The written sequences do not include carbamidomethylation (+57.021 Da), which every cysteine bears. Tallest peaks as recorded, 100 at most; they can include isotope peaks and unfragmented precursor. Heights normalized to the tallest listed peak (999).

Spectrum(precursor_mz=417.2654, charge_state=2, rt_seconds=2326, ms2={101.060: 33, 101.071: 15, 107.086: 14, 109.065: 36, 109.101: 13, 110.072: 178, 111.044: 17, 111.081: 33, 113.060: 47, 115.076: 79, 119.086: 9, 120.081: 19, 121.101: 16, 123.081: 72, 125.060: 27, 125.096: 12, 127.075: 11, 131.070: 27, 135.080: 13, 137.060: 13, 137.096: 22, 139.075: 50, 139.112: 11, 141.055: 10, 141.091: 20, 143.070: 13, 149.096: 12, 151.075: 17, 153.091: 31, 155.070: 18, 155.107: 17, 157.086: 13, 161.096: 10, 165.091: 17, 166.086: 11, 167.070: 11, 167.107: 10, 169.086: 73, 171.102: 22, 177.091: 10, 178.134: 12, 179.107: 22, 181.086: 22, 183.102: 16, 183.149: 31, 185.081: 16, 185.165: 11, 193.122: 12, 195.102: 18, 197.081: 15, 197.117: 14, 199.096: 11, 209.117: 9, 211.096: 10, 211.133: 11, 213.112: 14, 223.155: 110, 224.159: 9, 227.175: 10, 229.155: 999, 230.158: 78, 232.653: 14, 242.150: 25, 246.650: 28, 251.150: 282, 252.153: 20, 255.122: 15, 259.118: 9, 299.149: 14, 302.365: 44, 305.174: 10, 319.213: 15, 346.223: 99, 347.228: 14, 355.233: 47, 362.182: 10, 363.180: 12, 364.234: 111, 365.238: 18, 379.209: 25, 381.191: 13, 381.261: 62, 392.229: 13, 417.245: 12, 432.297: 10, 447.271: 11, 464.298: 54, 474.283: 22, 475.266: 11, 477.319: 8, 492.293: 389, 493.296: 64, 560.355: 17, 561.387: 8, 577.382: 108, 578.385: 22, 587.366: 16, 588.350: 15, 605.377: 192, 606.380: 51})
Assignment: HLLQIPL [0.80]
Fragment annotation: y2 229.155, b4 492.293, b2 251.150, b5 605.377, immonium H 110.072, b3 364.234, a2 223.155, a5 577.382, b3-H2O 346.223, y2 13C 230.158, b4 13C 493.296, a4 464.298, b5 13C 606.380, LLQ internal 355.233, b4++ 246.650, LQ internal 242.150, a5 13C 578.385, b4-H2O 474.283, b2 13C 252.153, b3 13C 365.238, b5-H2O 587.366, b5-NH3 588.350, immonium Q 101.071, b3-H2O 13C 347.228, b4-NH3 475.266, LL internal 227.175, a2 13C 224.159

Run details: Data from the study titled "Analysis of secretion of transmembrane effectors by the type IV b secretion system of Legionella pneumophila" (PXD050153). organism=Legionella pneumophila. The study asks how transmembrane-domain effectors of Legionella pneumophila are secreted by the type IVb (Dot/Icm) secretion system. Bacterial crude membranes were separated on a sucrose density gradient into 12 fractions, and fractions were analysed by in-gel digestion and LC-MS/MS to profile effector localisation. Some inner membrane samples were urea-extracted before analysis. The protease here was trypsin. Instrument: Q Exactive, HCD.